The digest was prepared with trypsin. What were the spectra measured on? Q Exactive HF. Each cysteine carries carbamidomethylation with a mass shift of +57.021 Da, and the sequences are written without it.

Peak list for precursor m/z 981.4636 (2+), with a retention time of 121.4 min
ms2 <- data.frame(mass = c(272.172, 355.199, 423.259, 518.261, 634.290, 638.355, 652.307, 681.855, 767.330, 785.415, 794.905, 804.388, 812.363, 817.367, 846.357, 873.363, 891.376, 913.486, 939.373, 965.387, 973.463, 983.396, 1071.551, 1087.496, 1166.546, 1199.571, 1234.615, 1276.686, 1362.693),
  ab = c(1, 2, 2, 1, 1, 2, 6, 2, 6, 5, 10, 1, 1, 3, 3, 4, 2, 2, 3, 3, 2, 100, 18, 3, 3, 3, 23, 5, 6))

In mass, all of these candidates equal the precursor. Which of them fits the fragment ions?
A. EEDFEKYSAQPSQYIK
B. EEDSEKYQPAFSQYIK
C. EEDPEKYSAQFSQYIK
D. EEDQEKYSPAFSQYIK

C, that is, EEDPEKYSAQFSQYIK. b and y ions matched to peaks: 3 for A, 4 for B, 10 for C and 4 for D.

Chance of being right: 99%
Explained peaks:
1234.615 → y10
1071.551 → y9
794.905 → y13++
1362.693 → y11
785.415 → y6
873.363 → b7-H2O
638.355 → y5
913.486 → y7
681.855 → y11++
891.376 → b7
355.199 → int PEK
423.259 → y3
518.261 → int PEKY